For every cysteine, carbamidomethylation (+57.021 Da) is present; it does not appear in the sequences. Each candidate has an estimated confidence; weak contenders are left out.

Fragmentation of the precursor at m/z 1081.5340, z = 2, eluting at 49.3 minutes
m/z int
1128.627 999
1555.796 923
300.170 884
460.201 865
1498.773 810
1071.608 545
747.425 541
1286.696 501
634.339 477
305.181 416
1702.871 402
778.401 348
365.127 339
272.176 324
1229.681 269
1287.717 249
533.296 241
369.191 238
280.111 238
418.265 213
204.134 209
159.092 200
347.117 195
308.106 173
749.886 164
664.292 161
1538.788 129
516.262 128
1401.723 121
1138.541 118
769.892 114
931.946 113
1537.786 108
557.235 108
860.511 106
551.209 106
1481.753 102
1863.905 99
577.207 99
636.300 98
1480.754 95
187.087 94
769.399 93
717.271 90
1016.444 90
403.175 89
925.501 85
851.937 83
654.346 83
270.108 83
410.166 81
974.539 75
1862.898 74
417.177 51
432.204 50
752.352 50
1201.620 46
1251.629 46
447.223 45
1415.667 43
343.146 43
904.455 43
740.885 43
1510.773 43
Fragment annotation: [(204.134, "y2"), (305.181, "y3"), (418.265, "y4"), (533.296, "y5"), (634.339, "y6"), (747.425, "y7"), (860.511, "y8"), (1071.608, "y10"), (1128.627, "y11"), (1229.681, "y12"), (1286.696, "y13"), (1401.723, "y14"), (1498.773, "y15"), (749.886, "y15++"), (1555.796, "y16"), (778.401, "y16++"), (1702.871, "y17"), (851.937, "y17++"), (1862.898, "y18"), (931.946, "y18++"), (300.170, "b2"), (460.201, "b3"), (664.292, "b5"), (516.262, "y5-NH3"), (1480.754, "y15-H2O"), (1481.753, "y15-NH3"), (740.885, "y15-H2O++"), (1537.786, "y16-H2O"), (769.399, "y16-H2O++"), (769.892, "y16-NH3++"), (272.176, "a2"), (432.204, "a3"), (636.300, "a5"), (270.108, "int. GPD"), (280.111, "int. CF-CO"), (308.106, "int. CF"), (347.117, "int. WC"), (365.127, "int. CFG"), (417.177, "int. FGPD"), (551.209, "int. WCFG"), (654.346, "int. PNILTD"), (159.092, "Imm-W"), (1538.788, "y16-H2O 13C"), (1863.905, "y18 13C")]
Best candidate: IWCFGPDGTGPNILTDITKG 99%
Molecular formula: C97H148N24O30S
Error: +1.0 ppm
Explained intensity: 87%
Organism: Homo sapiens

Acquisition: Species sampled: Homo sapiens. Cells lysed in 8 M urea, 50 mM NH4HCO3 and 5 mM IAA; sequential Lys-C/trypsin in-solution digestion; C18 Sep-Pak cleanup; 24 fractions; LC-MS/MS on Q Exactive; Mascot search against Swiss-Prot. Conditions of this sample: run type: fraction series; strain: Hep3B; material: cells; health: hepatocellular carcinoma; method: Q Exactive, data-dependent LC-MS/MS; fraction: fraction 14. Acquired with HCD fragmentation.